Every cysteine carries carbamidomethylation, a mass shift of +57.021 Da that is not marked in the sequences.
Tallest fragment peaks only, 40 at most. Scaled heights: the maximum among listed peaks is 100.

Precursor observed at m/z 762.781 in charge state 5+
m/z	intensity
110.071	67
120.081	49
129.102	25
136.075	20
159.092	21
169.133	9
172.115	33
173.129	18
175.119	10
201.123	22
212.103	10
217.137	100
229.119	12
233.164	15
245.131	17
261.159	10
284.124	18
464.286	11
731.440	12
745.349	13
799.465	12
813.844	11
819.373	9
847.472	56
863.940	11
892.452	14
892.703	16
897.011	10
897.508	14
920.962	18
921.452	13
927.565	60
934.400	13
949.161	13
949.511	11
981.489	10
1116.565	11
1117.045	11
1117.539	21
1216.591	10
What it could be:
- MLDSGADYLHLDVMDGHFVPNITFGHPVVESLRK | 60%
Measured neutral mass: 3808.869 Da
Peak annotations: {"731.440": "y6", "927.565": "y8", "464.286": "y8++", "847.472": "y15++", "897.011": "y16++", "245.131": "b2", "129.102": "y1-H2O", "217.137": "a2", "173.129": "int SL-CO", "201.123": "int SL", "212.103": "int PN", "229.119": "int LD", "110.071": "immonium H", "120.081": "immonium F", "136.075": "immonium Y", "897.508": "y16++ isotope"}

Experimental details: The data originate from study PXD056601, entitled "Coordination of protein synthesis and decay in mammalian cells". Material from Mus musculus was analysed. The peptides result from digestion with trypsin. Tandem mass spectra were obtained on Orbitrap Exploris 480 by means of HCD fragmentation.